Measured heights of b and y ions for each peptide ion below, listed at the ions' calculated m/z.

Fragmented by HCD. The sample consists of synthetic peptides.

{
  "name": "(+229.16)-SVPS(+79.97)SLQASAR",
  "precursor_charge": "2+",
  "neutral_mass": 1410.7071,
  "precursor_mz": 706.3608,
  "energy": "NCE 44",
  "data": [[880.438, 3, "b6"], [732.400, 6, "y7"], [645.368, 3, "y6"], [532.284, 5, "y5"], [416.271, 53, "b2"], [404.225, 8, "y4"], [333.188, 6, "y3"], [317.202, 100, "b1"], [246.156, 7, "y2"], [175.119, 59, "y1"]]
}

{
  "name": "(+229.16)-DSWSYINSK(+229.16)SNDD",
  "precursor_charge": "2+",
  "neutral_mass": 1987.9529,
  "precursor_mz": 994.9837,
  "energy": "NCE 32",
  "data": [[1644.770, 5, "y12"], [1557.738, 2, "y11"], [1371.659, 10, "y10"], [1284.627, 8, "y9"], [1182.563, 5, "b8"], [1121.564, 13, "y8"], [1095.531, 9, "b7"], [1008.480, 29, "y7"], [981.488, 21, "b6"], [928.465, 100, "b12^2"], [894.437, 17, "y6"], [870.951, 17, "b11^2"], [868.404, 25, "b5"], [813.930, 13, "b10^2"], [807.405, 11, "y5"], [770.414, 35, "b9^2"], [705.341, 23, "b4"], [618.308, 22, "b3"], [432.229, 25, "b2"], [345.197, 46, "b1"]]
}

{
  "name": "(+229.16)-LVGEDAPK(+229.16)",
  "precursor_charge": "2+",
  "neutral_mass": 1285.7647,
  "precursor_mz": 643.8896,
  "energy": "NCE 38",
  "data": [[944.525, 14, "y7"], [845.457, 17, "y6"], [814.451, 18, "b6"], [788.435, 3, "y5"], [743.414, 54, "b5"], [659.393, 10, "y4"], [628.387, 12, "b4"], [544.366, 65, "y3"], [499.344, 9, "b3"], [473.328, 85, "y2"], [442.323, 36, "b2"], [376.276, 39, "y1"], [343.254, 100, "b1"]]
}

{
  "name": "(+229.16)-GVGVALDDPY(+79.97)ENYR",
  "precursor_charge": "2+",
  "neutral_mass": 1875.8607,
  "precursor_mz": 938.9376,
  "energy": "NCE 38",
  "data": [[1491.615, 3, "y12"], [1434.594, 1, "y11"], [1335.525, 4, "y10"], [1264.488, 2, "y9"], [1151.404, 2, "y8"], [1036.377, 11, "y7"], [956.525, 55, "b8"], [921.350, 100, "y6"], [841.498, 14, "b7"], [726.471, 9, "b6"], [613.387, 23, "b5"], [581.268, 3, "y4"], [542.350, 26, "b4"], [452.225, 12, "y3"], [443.282, 25, "b3"], [386.260, 17, "b2"], [338.182, 9, "y2"], [287.192, 19, "b1"], [175.119, 16, "y1"]]
}

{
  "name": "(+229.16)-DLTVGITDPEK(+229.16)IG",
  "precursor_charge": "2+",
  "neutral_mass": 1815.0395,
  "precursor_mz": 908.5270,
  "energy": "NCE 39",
  "data": [[1471.857, 2, "y12"], [1270.673, 2, "b10"], [1257.725, 2, "y10"], [1158.657, 9, "y9"], [1044.578, 34, "b8"], [988.551, 6, "y7"], [929.551, 5, "b7"], [887.504, 5, "y6"], [828.503, 12, "b6"], [814.469, 7, "b11^2"], [772.477, 100, "y5"], [715.419, 36, "b5"], [675.424, 5, "y4"], [658.397, 22, "b4"], [559.329, 52, "b3"], [546.381, 21, "y3"], [458.281, 36, "b2"], [345.197, 73, "b1"]]
}

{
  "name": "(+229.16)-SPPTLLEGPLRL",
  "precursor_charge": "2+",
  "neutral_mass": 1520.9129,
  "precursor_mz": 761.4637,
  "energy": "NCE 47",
  "data": [[1205.725, 13, "y11"], [1108.672, 12, "y10"], [1024.588, 5, "b8"], [1011.620, 9, "y9"], [967.566, 4, "b7"], [910.572, 7, "y8"], [838.524, 6, "b6"], [797.488, 16, "y7"], [725.440, 33, "b5"], [684.404, 20, "y6"], [612.355, 32, "b4"], [555.361, 80, "y5"], [498.340, 8, "y4"], [414.255, 6, "b2"], [401.287, 2, "y3"], [317.202, 100, "b1"], [288.203, 16, "y2"]]
}

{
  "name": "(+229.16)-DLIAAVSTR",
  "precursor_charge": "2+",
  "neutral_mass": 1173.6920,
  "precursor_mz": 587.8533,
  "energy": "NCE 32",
  "data": [[1000.588, 8, "b8"], [899.540, 23, "b7"], [830.509, 72, "y8"], [812.508, 59, "b6"], [717.425, 35, "y7"], [713.440, 100, "b5"], [642.402, 49, "b4"], [604.341, 38, "y6"], [571.365, 43, "b3"], [533.304, 11, "y5"], [462.267, 4, "y4"], [458.281, 33, "b2"], [363.199, 9, "y3"], [345.197, 46, "b1"], [276.167, 6, "y2"], [175.119, 39, "y1"]]
}

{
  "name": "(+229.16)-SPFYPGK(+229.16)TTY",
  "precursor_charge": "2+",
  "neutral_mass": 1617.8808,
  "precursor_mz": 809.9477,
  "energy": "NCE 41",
  "data": [[1302.693, 9, "y9"], [1205.640, 4, "y8"], [1058.572, 13, "y7"], [895.509, 100, "y6"], [798.456, 14, "y5"], [741.434, 12, "y4"], [724.387, 37, "b4"], [618.363, 5, "b7^2"], [561.323, 56, "b3"], [448.258, 5, "y6^2"], [414.255, 4, "b2"], [317.202, 89, "b1"], [182.081, 1, "y1"]]
}

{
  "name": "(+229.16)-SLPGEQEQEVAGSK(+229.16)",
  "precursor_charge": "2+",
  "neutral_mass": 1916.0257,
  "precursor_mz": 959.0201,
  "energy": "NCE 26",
  "data": [[1600.838, 6, "y13"], [1487.754, 66, "y12"], [1454.732, 4, "b12"], [1397.711, 12, "b11"], [1390.701, 5, "y11"], [1326.674, 13, "b10"], [1227.605, 13, "b9"], [1204.637, 13, "y9"], [1098.563, 6, "b8"], [1076.578, 8, "y8"], [970.504, 12, "b7"], [947.536, 13, "y7"], [841.462, 8, "b6"], [819.477, 9, "y6"], [800.923, 21, "y13^2"], [744.381, 52, "y12^2"], [713.403, 19, "b5"], [690.435, 17, "y5"], [591.366, 30, "y4"], [584.361, 4, "b4"], [527.339, 3, "b3"], [520.329, 28, "y3"], [463.308, 8, "y2"], [430.286, 100, "b2"], [376.276, 13, "y1"], [317.202, 27, "b1"]]
}

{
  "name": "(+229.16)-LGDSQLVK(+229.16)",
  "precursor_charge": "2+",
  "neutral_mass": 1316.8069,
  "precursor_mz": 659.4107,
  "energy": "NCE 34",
  "data": [[975.567, 21, "y7"], [942.546, 19, "b7"], [918.546, 4, "y6"], [843.477, 21, "b6"], [803.519, 48, "y5"], [730.393, 20, "b5"], [716.487, 7, "y4"], [602.335, 11, "b4"], [588.428, 18, "y3"], [515.303, 100, "b3"], [475.344, 31, "y2"], [400.276, 11, "b2"], [376.276, 78, "y1"], [343.254, 39, "b1"]]
}